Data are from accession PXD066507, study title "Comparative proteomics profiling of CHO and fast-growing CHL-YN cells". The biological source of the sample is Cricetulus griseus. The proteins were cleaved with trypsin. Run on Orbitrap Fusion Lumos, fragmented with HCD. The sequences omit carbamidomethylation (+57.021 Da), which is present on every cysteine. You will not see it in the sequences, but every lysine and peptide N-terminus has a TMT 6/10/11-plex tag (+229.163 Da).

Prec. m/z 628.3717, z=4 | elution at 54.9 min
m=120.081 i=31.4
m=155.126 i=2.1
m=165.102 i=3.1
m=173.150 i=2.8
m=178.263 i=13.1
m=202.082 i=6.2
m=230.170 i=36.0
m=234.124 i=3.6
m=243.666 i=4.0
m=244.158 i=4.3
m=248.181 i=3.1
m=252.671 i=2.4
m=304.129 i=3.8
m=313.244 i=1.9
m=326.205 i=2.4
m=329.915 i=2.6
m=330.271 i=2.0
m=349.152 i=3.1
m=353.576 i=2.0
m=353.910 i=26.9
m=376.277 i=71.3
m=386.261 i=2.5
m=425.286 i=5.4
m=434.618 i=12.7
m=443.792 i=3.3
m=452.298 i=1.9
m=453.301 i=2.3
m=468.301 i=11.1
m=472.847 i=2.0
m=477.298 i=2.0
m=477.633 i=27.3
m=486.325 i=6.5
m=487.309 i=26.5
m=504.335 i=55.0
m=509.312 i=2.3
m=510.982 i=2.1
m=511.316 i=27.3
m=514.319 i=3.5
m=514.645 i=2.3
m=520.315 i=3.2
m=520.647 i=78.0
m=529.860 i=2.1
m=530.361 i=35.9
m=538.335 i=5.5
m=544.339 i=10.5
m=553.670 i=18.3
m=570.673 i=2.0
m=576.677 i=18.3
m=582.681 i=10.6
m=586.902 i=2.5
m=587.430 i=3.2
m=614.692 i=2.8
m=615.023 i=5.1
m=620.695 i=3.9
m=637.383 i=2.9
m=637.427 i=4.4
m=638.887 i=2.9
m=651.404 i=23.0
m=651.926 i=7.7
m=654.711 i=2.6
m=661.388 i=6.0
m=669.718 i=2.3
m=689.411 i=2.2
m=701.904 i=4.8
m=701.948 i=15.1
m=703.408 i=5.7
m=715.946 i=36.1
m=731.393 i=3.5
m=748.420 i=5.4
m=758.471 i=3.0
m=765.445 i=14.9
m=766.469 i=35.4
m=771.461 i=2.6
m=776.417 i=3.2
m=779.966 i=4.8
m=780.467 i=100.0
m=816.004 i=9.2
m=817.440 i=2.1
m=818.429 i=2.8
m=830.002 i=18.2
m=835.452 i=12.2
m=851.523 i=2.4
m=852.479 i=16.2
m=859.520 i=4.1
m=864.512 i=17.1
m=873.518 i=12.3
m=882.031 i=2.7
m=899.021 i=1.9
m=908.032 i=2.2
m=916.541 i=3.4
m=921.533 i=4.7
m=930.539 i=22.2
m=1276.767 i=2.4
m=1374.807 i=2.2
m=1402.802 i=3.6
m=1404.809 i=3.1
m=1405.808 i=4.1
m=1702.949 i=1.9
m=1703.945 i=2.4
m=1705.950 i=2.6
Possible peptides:
#1 KKDLEEEVSNFQK, 99%
Theoretical neutral mass: 2509.4563 Da; Precursor mass error: +0.5 ppm; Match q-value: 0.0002
Ion assignments: 376.277 -> y1, 504.335 -> y2, 252.671 -> y2++, 651.404 -> y3, 326.205 -> y3++, 765.445 -> y4, 852.479 -> y5, 587.430 -> b1, 472.847 -> b2++, 530.361 -> b3++, 353.910 -> b3+++, 586.902 -> b4++, 434.618 -> b5+++, 715.946 -> b6++, 477.633 -> b6+++, 780.467 -> b7++, 520.647 -> b7+++, 830.002 -> b8++, 553.670 -> b8+++, 873.518 -> b9++, 582.681 -> b9+++, 930.539 -> b10++, 620.695 -> b10+++, 669.718 -> b11+++, 486.325 -> y2-H2O, 487.309 -> y2-NH3, 244.158 -> y2-NH3++, 748.420 -> y4-NH3, 835.452 -> y5-NH3, 771.461 -> b7-H2O++, 864.512 -> b9-H2O++, 921.533 -> b10-H2O++, 202.082 -> internal SN, 349.152 -> internal SNF, 120.081 -> Imm-F, 230.170 -> tag ion